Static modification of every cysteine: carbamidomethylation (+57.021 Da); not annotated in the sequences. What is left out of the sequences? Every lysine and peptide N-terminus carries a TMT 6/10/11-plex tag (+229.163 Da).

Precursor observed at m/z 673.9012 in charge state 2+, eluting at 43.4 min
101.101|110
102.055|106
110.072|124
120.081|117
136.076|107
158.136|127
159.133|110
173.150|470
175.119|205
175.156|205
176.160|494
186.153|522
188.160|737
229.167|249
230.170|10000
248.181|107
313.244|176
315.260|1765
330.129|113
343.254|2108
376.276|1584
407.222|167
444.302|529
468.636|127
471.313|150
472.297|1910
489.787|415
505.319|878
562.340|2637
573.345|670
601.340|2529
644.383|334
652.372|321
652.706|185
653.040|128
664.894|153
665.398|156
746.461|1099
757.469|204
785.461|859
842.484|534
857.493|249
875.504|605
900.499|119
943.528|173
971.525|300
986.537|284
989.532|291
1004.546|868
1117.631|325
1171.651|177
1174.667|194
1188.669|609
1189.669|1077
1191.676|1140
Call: LEEQLEK, more likely than not, 80%; alternatively LEEQIEK, less likely, 15%
I/L variants: identical fragment masses.
Neutral mass: 1345.788 Da
Matched peaks (top candidate):
m/z 230.17: tag ion
m/z 601.34: b(3)+
m/z 343.25: b(1)+
m/z 472.30: b(2)+
m/z 315.26: a(1)+
m/z 376.28: y(1)+
m/z 746.46: y(4)+
m/z 505.32: y(2)+
m/z 1004.55: y(6)+
m/z 573.35: a(3)+
m/z 875.50: y(5)+
m/z 842.48: b(5)+
m/z 444.30: a(2)+
m/z 971.53: b(6)+
m/z 986.54: y(6)-H2O+
m/z 857.49: y(5)-H2O+
m/z 943.53: a(6)+
m/z 665.40: prec-H2O++ isotope
m/z 664.89: prec-H2O++
m/z 102.06: imm. E

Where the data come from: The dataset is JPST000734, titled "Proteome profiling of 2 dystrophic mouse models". The sample originates from Mus musculus. Recorded for this sample: strain: C57BL/6 background; material: tibialis anterior muscle; health: mixed: healthy and Duchenne muscular dystrophy models; time: 80 weeks of age; multiplexed genotypes: wild type, mdx, mdx52 (3 mice each); fraction: IEF fraction 48. The enzyme used for digestion was trypsin. How were the spectra acquired? On Q Exactive, using HCD.